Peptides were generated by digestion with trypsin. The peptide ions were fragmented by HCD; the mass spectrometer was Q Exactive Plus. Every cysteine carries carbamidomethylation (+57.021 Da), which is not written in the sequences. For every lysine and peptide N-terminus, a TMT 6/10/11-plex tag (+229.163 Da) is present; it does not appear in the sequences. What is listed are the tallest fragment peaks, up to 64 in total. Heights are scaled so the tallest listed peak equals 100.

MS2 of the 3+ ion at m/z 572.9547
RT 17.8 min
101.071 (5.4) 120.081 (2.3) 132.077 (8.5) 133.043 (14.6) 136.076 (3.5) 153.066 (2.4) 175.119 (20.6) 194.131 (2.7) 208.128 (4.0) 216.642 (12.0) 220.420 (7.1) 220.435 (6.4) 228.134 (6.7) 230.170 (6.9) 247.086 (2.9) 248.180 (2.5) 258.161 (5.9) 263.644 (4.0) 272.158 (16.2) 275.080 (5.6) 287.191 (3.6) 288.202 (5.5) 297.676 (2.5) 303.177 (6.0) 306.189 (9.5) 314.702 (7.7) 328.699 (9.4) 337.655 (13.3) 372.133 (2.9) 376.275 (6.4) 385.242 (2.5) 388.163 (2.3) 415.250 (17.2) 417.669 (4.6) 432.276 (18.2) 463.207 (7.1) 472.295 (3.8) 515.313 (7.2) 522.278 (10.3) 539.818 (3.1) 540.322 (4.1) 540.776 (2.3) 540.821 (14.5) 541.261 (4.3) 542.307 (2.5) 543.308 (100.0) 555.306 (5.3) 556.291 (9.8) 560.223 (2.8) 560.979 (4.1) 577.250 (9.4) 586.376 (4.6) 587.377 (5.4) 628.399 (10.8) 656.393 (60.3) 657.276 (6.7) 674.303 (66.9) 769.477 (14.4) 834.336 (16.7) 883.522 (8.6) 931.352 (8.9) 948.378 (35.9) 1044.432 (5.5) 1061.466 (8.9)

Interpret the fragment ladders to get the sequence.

The precursor, m/z 572.9547 with charge state 3+, has neutral mass 1715.842 Da.

The y ions, taken from the C-terminus, build up from water plus a proton (19.018):
y1 175.119: +156.101 = R
y2 303.177: +128.058 = Q
y3 463.207: +160.030 = C(+57.02)
y4 577.250: +114.043 = N
y5 674.303: +97.053 = P
y6 834.336: +160.033 = C(+57.02)
y7 948.378: +114.042 = N
y8 1061.466: +113.088 = L/I
Going from the last y ion to the whole peptide (MH+): 655.38 = an unassigned stretch

The b ions, taken from the N-terminus, build up from a proton (1.007):
b1 287.191: +286.184 = G with the terminal +229.16
b2 415.250: +128.059 = Q
b3 543.308: +128.058 = Q
b4 656.393: +113.085 = L/I
b5 769.477: +113.084 = L/I
b6 883.522: +114.045 = N

So the match is GQQILNCPNCQR, and its mass works out to 1715.840 Da. The masses do not tell L from I, so that choice is not read from the ladders.

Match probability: 99%
Labelled peaks:
- 101.071: imm Q
- 133.043: imm C(cam)
- 175.119: y1+
- 228.134: LN internal
- 230.170: cleaved tag
- 247.086: NC-CO internal
- 275.080: NC internal
- 287.191: b1+
- 303.177: y2+
- 337.655: y5++
- 372.133: NCP internal
- 388.163: LNC internal
- 415.250: b2+
- 417.669: y6++
- 463.207: y3+
- 515.313: a3+
- 543.308: b3+
- 560.223: y4-NH3+
- 577.250: y4+
- 628.399: a4+
- 656.393: b4+
- 657.276: y5-NH3+
- 674.303: y5+
- 769.477: b5+
- 834.336: y6+
- 883.522: b6+
- 931.352: y7-NH3+
- 948.378: y7+
- 1044.432: y8-NH3+
- 1061.466: y8+